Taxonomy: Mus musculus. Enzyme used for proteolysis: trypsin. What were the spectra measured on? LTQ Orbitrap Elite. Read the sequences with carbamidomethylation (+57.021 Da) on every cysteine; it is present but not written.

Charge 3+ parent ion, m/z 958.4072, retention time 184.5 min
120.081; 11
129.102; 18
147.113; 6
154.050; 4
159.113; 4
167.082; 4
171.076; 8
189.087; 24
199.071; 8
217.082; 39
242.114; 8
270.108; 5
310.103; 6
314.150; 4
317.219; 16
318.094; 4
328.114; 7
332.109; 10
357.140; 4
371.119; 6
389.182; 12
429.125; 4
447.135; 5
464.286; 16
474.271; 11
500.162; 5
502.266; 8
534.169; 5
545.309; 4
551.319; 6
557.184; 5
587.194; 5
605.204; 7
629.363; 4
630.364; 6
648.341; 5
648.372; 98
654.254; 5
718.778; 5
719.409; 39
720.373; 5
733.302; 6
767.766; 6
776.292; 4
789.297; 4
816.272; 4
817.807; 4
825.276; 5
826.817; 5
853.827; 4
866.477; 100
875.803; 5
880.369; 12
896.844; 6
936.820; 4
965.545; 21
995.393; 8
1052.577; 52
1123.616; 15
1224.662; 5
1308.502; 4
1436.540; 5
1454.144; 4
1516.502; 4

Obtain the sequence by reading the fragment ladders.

Since the precursor at m/z 958.4072 has charge 3+, its neutral mass is 2872.200 Da.

y-ion series, C-terminus onward, starting at 19.018 (water plus a proton):
y1 147.113: +128.095 = K
y3 317.219: +170.106 = a gap, perhaps A + V, or G + L/I
y4 464.286: +147.067 = F
y5 551.319: +87.033 = S
y6 648.372: +97.053 = P
y7 719.409: +71.037 = A
y8 866.477: +147.068 = F
y9 965.545: +99.068 = V
y10 1052.577: +87.032 = S
y11 1123.616: +71.039 = A
y12 1224.662: +101.046 = T
Remaining mass between the last y ion and MH+: 1648.55 = a gap (residues unknown)

b series, N-terminal residue first, counted from a proton (1.007):
b2 217.082: +216.075 = a gap, perhaps D + T, or E + S
b3 332.109: +115.027 = D
b4 447.135: +115.026 = D
b5 534.169: +87.034 = S
b6 605.204: +71.035 = A
b7 733.302: +128.098 = K
b8 880.369: +147.067 = F
b9 995.393: +115.024 = D

From b 995.393, y 1224.662 and the neutral mass: 654.16 = a gap (residues unknown)

Combined: [216.075 Da]DDSAKFD[654.16 Da]TASVFAPSF[170.106 Da]K. These steps give only the mass of each gap.

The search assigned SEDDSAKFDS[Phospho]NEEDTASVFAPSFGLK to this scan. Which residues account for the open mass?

SE accounts for the 216.075 gap (calc. 216.075).
S[Phospho]NEED accounts for the 654.16 gap (calc. 654.153).
GL accounts for the 170.106 gap (calc. 170.106).
The whole peptide comes to 2872.196 Da, against 2872.200 measured.

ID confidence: 99%
Interpreted peaks: 866.48: y_8+, 648.37: y_6+, 1052.58: y_10+, 217.08: b_2+, 719.41: y_7+, 189.09: a_2+, 965.55: y_9+, 129.10: y_1-H2O+, 317.22: y_3+, 464.29: y_4+, 1123.62: y_11+, 389.18: PSFG internal, 880.37: b_8+, 120.08: immonium F, 474.27: y_9-H2O++, 332.11: b_3+, 995.39: b_9+, 199.07: b_2-H2O+, 502.27: PSFGL internal, 605.20: b_6+, 551.32: y_5+, 147.11: y_1+, 733.30: b_7+, 767.77: b_13++, 630.36: y_6-H2O+, 1224.66: y_12+, 1436.54: b_13-H3PO4+, 826.82: b_15-H3PO4++, 654.25: b_12-H3PO4++, 587.19: b_6-H2O+, 875.80: b_15++, 825.28: b_14++, 447.14: b_4+, 718.78: b_13-H3PO4++, 534.17: b_5+, 776.29: b_14-H3PO4++, 318.09: DDS internal, 159.11: y_3++, 1516.50: b_13-H2O+, 429.13: b_4-H2O+, 816.27: b_14-H2O++